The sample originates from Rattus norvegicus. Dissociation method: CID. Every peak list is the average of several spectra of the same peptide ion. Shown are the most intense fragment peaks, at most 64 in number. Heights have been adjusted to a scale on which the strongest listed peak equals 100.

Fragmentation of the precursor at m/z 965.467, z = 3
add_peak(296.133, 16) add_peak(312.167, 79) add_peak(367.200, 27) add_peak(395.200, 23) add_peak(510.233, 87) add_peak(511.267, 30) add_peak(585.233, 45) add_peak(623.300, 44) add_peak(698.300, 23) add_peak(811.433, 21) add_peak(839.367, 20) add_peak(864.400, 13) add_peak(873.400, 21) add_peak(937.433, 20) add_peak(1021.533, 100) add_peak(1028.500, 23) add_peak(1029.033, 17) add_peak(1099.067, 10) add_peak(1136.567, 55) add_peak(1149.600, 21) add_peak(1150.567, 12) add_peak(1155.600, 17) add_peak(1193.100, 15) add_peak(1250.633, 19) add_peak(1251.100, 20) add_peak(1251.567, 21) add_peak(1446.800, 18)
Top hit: Q[Gln->pyro-Glu]SPVDIDTGTAQHDPSLQPLLIC[Carbamidomethyl]YDK
Confidence in the match: 90%
Mods: cyclisation to pyroglutamate on Q1 and carbamidomethylation on C23 | Calculated mass: 2893.3804 Da | Explained intensity: 82% | Backbone bonds with an ion: 11 of 25 | Species: Rattus norvegicus | Order not fixed by the main ion series: Q1-P3, D7-T8, G9-D14, P15-L17, P19-L20, C23-K26
Explained peaks:
296.133,b(3)
367.200,a(4)
395.200,b(4)
510.233,b(5)
511.267,y(8)++
585.233,y(4)
623.300,b(6)
698.300,y(5)
811.433,y(6)
839.367,b(8)
864.400,b(17)-H2O++
873.400,b(17)++
937.433,b(18)++
1021.533,y(8)
1028.500,y(18)++
1099.067,b(21)++
1136.567,y(20)++
1149.600,y(9)
1155.600,b(22)++
1193.100,y(21)++
1250.633,y(22)++
1446.800,y(12)